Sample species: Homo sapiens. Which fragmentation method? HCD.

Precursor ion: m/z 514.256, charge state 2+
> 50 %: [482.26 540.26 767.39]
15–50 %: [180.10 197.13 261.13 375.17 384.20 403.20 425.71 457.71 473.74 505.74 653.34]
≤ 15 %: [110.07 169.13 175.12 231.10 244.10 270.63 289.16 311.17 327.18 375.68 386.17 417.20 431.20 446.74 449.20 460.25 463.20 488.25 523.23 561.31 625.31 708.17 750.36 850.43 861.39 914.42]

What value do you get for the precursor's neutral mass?
It is 1026.497 Da, since (m/z − 1.00728) × 2 gives that value.

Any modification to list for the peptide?
Yes, list oxidation on M2.

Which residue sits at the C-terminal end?
R, arginine.

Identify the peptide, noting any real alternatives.
LM(ox)NLHNNR
Confidence in the match: firm, 99%

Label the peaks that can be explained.
imm. H (110.07); y1 (175.12); b2-64 (197.13); b2 (261.13); y4^2 (270.63); y2 (289.16); b3-64 (311.17); y5^2 (327.18); b3 (375.17); y6-17^2 (375.68); y6^2 (384.20); y3-17 (386.17); y3 (403.20); y7-64^2 (425.71); y7-17^2 (449.20); y7^2 (457.71); a4 (460.25); precursor-64^2 (482.26); b4 (488.25); precursor-17^2 (505.74); y4-17 (523.23); y4 (540.26); b5 (625.31); y5 (653.34); y6-17 (750.36); y6 (767.39); y7-64 (850.43); y7 (914.42)

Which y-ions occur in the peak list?
y1, y2, y3, y4, y5, y6 and y7.

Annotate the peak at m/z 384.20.
m/z 384.20 is due to y6^2, that is, the last 6 residues (NLHNNR), charge 2+.

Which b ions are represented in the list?
b2, b3, b4 and b5.

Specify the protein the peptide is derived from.
Protein Wnt-2 (WNT2, P09544), residues 185 to 192; number of other genes with the same peptide: 2.